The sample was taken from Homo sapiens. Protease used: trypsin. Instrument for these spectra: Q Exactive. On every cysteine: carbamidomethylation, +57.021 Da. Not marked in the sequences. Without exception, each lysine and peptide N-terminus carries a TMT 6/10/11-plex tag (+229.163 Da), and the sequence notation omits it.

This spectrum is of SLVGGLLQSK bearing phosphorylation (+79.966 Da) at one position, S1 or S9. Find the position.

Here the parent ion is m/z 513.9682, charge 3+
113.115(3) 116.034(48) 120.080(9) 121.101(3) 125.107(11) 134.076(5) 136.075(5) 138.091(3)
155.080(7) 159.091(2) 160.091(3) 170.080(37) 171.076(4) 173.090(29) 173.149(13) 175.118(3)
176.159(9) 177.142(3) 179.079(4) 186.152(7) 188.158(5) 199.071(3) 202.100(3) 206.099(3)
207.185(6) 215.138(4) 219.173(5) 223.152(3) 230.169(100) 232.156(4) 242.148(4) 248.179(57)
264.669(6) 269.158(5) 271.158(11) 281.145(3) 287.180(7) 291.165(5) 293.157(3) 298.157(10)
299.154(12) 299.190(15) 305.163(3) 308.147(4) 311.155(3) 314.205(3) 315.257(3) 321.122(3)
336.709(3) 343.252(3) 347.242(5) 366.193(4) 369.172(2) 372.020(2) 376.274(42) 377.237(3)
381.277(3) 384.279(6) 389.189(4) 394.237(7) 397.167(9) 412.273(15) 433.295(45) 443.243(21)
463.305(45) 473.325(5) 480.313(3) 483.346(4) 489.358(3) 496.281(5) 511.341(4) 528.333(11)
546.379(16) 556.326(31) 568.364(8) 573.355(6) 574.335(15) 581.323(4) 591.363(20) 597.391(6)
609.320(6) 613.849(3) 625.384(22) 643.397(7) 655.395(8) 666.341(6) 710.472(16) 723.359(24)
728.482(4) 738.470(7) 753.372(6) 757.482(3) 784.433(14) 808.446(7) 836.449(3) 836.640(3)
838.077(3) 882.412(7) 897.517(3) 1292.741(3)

There is a fit between y(2) at 463.305, y(3) at 591.363 and b(5) at 723.359 and S1, and none between y(2) at 463.305, y(3) at 591.363 and b(5) at 723.359 and S9. With the modification at S1, the peptide reads S[+79.9663]LVGGLLQSK.

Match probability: 0.99
Fragment ions:
223.152: y(2)-H2O²⁺
230.169: cleaved tag
232.156: y(2)²⁺
287.180: y(3)-H2O²⁺
369.172: a(1)
376.274: y(1)
397.167: b(1)
412.273: b(2)-H3PO4
463.305: y(2)
511.341: b(3)-H3PO4
568.364: b(4)-H3PO4
573.355: y(3)-H2O
574.335: y(3)-NH3
581.323: a(3)
591.363: y(3)
609.320: b(3)
625.384: b(5)-H3PO4
666.341: b(4)
723.359: b(5)
738.470: b(6)-H3PO4
808.446: a(6)
836.449: b(6)